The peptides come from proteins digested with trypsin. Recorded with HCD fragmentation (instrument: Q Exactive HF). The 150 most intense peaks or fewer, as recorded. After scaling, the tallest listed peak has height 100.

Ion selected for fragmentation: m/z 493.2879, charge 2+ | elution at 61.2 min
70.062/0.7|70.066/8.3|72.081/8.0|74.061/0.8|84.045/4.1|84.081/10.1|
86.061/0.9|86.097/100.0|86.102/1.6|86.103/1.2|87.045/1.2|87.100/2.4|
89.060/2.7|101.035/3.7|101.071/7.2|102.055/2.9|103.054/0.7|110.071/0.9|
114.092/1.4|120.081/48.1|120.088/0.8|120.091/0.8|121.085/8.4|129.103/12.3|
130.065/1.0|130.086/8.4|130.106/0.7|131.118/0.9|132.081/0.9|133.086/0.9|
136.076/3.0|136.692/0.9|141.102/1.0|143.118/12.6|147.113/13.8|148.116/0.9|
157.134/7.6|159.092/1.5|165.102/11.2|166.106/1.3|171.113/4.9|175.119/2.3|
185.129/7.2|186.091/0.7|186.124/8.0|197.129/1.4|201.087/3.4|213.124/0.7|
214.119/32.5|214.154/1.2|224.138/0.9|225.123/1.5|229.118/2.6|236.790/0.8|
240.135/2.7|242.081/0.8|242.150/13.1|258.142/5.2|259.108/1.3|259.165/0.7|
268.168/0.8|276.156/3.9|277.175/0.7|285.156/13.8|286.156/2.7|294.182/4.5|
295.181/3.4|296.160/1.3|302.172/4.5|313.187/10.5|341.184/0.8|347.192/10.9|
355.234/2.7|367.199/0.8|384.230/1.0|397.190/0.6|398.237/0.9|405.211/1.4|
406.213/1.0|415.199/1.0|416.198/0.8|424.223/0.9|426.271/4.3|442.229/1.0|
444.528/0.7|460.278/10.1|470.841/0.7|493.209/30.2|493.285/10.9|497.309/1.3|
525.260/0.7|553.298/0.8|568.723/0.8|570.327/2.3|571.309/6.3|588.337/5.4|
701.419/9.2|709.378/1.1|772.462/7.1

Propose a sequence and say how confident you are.
[+43.0058]-GLALQLAEK
Match probability: 85%
Could also be: other, probability 15%

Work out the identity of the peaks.
86.097 -> imm. L/I, 214.119 -> b2, 285.156 -> b3, 147.113 -> y1, 242.150 -> int(LQ), 129.103 -> y1-H2O, 347.192 -> y3, 493.285 -> p++, 313.187 -> int(ALQ), 460.278 -> y4, 84.081 -> imm. K-NH3, 701.419 -> y6, 130.086 -> y1-NH3, 186.124 -> a2, 157.134 -> int(LA-CO), 101.071 -> imm. Q, 185.129 -> int(LA), 772.462 -> y7, 571.309 -> y5-NH3, 588.337 -> y5, 426.271 -> int(LALQ), 84.045 -> imm. E-H2O, 276.156 -> y2, 101.035 -> b1, 201.087 -> int(AE), 102.055 -> imm. E, 286.156 -> b3 M+1, 355.234 -> int(LQL), 570.327 -> y5-H2O, 214.154 -> int(LQ-CO), 442.229 -> int(QLAE), 398.237 -> b4, 148.116 -> y1 M+1, 130.106 -> y1-H2O M+1

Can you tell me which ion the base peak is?
Assignment for m/z 86.097: imm. L/I, i.e. the immonium ion of leucine or isoleucine.

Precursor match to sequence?
theoretical_mz=493.2875; error=+0.9 ppm.

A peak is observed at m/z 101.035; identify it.
The m/z 101.035 peak is b1, meaning the first residue (G), charge 1+.

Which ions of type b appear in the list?
b1, b2, b3 and b4.